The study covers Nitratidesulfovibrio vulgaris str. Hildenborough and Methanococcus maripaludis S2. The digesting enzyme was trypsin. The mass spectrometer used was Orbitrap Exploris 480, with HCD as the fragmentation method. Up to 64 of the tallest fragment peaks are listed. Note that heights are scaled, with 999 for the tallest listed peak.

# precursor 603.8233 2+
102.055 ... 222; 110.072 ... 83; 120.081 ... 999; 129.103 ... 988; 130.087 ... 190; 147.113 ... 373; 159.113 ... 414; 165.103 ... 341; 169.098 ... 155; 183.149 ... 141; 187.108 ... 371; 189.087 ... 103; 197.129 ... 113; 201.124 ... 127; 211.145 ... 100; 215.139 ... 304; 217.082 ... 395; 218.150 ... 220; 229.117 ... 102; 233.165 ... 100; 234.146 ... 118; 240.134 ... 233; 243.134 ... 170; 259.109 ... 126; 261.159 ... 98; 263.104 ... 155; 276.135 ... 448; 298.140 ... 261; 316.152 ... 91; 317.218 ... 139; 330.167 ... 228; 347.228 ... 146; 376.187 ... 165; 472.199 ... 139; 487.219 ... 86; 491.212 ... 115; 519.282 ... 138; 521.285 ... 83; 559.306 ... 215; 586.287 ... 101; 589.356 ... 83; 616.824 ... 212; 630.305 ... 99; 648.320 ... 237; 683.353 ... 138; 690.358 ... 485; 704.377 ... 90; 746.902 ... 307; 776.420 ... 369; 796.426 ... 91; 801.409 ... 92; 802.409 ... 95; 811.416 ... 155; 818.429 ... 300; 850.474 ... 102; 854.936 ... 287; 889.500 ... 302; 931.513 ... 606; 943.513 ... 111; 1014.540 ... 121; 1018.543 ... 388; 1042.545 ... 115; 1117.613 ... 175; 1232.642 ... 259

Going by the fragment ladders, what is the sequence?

The precursor at m/z 603.8233, charge 2+, has a neutral mass of 1205.632 Da.

y ladder from the C-terminus, baseline water + proton = 19.018:
y1 147.113: +128.095 = K
y2 234.146: +87.033 = S
y3 347.228: +113.082 = L/I
y5 589.356: +242.128 = possibly E + L/I, or K + N (order not shown)
y6 704.377: +115.021 = D
y7 818.429: +114.052 = N
y8 931.513: +113.084 = L/I
From the last y ion up to MH+: 275.13 = possibly F + Q, or K + M(+15.99) (order not shown)

Reading, N- to C-terminus: (275.13 Da)LND(242.128 Da)LSK (unresolved stretches are given as masses). L stands for leucine or isoleucine, which have the same mass.

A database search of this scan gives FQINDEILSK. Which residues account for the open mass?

275.13 = FQ (calculated 275.127)
242.128 = EI (calculated 242.127)
The whole peptide comes to 1205.629 Da, against 1205.632 measured.

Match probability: 0.99
Labelled peaks:
102.055	immonium E
120.081	immonium F
129.103	y1-H2O
130.087	y1-NH3
147.113	y1
234.146	y2
259.109	b2-NH3
276.135	b2
347.228	y3
521.285	y9-H2O^2+
589.356	y5
704.377	y6
801.409	y7-NH3
802.409	y7-NH3 M+1
818.429	y7
931.513	y8
1042.545	y9-NH3
Probably co-isolated: VSEIFDVELKESDVAK (3+), giving b2 187.108, y2 218.150, b3 316.152, y3 317.218, y5 519.282, y6 648.320, y7 776.420, y8 889.500, y9 1018.543, y10 1117.613, y11 1232.642